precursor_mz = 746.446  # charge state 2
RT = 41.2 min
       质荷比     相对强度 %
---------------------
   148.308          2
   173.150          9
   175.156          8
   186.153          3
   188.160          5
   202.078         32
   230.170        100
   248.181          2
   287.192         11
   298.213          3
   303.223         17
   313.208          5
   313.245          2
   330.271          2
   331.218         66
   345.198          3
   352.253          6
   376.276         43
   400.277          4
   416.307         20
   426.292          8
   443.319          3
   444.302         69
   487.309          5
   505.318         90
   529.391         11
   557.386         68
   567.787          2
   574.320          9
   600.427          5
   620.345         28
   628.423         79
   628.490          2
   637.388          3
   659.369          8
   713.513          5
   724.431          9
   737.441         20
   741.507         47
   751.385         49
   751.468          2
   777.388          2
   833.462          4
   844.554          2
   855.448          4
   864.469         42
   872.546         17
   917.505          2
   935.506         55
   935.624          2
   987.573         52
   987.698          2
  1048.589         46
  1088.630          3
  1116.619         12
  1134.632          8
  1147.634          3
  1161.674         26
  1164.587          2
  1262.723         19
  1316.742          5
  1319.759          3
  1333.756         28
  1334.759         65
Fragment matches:
y1 +K(+229.16) 376.276
y2 +E 505.318
y3 +D 620.345
y4 +M 751.385
y5 +L 864.469
y6 +A 935.506
y7 +L 1048.589
y8 +I 1161.674
b1 +(+229.16)-T 331.218
b2 +I 444.302
b3 +L 557.386
b4 +A 628.423
b5 +L 741.507
b6 +M 872.546
b7 +D 987.573
b8 +E 1116.619
y2-H2O 487.309
b2-H2O 426.292
a1 303.223
a2 416.307
a3 529.391
a4 600.427
a5 713.513
a6 844.554
p-H2O 2+ 737.441
int. ILA 298.213
intact tag 230.170
Rank 1: (+229.16)-TILALMDEK(+229.16), 0.99
Molecular formula: C61[13C]8H120N12[15N]2O19S | Calculated mass: 1490.8784 Da | Explained intensity: 78% | Bonds covered: 8 of 8 | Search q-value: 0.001 | Order taken from the database: none

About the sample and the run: Organism: Chryseobacterium sp. P567. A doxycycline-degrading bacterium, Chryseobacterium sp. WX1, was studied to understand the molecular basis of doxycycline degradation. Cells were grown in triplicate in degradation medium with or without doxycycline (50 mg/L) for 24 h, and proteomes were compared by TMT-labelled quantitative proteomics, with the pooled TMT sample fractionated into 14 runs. Sample conditions: strain: WX1; material: cells; time: 24 h; medium: doxycycline degradation medium. The proteins had been digested by trypsin. For these measurements the instrument was Orbitrap Exploris 480 and fragmentation was done by HCD.